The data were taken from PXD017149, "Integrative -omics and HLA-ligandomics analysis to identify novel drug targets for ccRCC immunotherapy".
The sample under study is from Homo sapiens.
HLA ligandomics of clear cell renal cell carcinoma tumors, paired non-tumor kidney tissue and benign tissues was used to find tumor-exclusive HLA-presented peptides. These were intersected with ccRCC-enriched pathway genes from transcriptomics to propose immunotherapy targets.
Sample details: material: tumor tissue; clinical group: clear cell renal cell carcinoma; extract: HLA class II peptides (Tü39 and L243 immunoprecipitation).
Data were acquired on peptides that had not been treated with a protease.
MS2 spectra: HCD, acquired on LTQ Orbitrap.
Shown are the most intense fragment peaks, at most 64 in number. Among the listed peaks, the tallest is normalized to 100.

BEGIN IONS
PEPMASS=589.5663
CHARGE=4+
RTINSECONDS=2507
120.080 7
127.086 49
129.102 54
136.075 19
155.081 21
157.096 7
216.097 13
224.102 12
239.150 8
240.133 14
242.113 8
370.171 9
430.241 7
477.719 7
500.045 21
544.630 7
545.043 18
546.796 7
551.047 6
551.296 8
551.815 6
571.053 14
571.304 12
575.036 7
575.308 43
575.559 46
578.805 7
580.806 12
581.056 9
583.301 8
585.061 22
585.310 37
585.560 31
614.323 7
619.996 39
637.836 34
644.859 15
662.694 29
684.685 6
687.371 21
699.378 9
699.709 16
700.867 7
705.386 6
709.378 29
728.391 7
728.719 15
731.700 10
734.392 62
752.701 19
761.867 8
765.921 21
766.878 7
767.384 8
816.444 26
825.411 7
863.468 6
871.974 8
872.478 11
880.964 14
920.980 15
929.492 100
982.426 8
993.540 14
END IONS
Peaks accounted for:
y10++: 644.859
y10+++: 430.241
y11++: 709.378
y12++: 765.921
y13++: 816.444
y13+++: 544.630
y14++: 880.964
y15++: 929.492
y15+++: 619.996
y16++: 993.540
y16+++: 662.694
y17+++: 705.386
y18+++: 734.392
y18++++: 551.047
y19++++: 575.308
b2: 155.081
b3: 242.113
b4: 370.171
b8: 825.411
y11-NH3++: 700.867
y15-NH3++: 920.980
b3-H2O: 224.102
a2: 127.086
precursor-H2O++++: 585.061
precursor-NH3++++: 585.310
internal-SQ: 216.097
Imm-F: 120.080
y18++++ M+1: 551.296
y19++++ M+1: 575.559
precursor-NH3++++ M+1: 585.560
Potential peptides:
* GPSQKPETIELRTFQRKPQD: very likely, 90%
Precursor error: +0.8 ppm | Bond coverage: 10 of 19 | From protein: Thrombospondin-4 (THBS4, P35443) | Measured neutral mass: 2354.236 Da | Order taken from the database: L11-D20